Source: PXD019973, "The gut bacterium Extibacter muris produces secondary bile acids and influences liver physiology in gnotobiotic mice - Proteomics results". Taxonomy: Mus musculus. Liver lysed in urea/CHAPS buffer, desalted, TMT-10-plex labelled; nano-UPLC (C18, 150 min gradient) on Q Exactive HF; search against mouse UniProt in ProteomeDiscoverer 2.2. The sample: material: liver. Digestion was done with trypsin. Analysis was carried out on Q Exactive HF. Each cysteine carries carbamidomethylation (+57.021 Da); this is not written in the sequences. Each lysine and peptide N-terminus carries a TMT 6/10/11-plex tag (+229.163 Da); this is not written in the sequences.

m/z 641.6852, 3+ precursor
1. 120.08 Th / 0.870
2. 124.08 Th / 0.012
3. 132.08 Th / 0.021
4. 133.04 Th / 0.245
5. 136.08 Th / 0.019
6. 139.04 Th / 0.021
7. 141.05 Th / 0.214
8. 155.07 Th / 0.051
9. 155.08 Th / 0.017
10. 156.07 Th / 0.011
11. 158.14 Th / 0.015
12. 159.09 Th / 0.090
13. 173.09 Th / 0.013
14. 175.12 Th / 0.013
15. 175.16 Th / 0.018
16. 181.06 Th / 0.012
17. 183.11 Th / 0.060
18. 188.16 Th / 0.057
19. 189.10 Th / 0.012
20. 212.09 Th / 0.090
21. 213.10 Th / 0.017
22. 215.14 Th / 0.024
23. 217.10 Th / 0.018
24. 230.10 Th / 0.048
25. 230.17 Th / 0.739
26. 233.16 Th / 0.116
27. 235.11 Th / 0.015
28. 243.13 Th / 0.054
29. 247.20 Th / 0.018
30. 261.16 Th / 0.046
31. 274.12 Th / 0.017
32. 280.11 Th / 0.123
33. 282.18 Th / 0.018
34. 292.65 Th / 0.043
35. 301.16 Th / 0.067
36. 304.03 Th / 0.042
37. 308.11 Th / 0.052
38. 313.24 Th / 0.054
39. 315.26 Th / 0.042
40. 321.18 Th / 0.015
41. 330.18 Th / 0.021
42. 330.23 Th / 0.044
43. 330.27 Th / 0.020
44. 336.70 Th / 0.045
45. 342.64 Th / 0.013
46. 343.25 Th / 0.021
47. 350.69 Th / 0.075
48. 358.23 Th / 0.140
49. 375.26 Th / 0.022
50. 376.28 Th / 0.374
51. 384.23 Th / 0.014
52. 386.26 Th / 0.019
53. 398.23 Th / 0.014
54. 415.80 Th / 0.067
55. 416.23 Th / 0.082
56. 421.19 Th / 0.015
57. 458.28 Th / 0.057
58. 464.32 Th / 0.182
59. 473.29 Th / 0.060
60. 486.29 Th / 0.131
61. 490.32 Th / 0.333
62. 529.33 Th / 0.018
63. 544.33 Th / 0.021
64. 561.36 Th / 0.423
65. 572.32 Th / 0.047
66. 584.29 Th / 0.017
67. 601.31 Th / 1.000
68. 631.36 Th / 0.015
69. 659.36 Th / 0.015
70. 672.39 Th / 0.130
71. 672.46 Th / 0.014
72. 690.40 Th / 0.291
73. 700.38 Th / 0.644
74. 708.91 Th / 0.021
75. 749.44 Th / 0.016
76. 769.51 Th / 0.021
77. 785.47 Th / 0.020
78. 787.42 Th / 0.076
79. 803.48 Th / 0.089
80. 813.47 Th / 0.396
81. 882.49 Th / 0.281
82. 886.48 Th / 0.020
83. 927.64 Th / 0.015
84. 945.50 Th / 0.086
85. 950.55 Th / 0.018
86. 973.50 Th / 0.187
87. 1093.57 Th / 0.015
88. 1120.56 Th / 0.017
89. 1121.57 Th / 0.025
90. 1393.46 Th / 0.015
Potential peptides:
* QQDVLCFLEANK (confidence 99%)
Formula: C79[13C]8H141N19[15N]2O25S | Theoretical neutral mass: 1922.0337 Da | Cleavages seen: 11 of 11 | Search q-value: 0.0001 | Protein's organism: Mus musculus | Observed mass: 1922.034 Da | Residues whose order the peaks leave open: none
Marked peaks: immonium F = 120.08, immonium C(cam) = 133.04, int LE-CO = 215.14, intact tag = 230.17, int FL-CO = 233.16, int LE = 243.13, int FL = 261.16, int LC = 274.12, int CF-CO = 280.11, int CF = 308.11, a1 = 330.23, y4-H2O(2+) = 336.70, b1 = 358.23, y1 = 376.28, int LCF = 421.19, y2-NH3 = 473.29, b2 = 486.29, y2 = 490.32, y3-NH3 = 544.33, y3 = 561.36, b3-NH3 = 584.29, b3 = 601.31, y4-H2O = 672.39, y4 = 690.40, b4 = 700.38, y5-H2O = 785.47, y5 = 803.48, b5 = 813.47, a6 = 945.50, y6 = 950.55, b6 = 973.50, b7 = 1120.56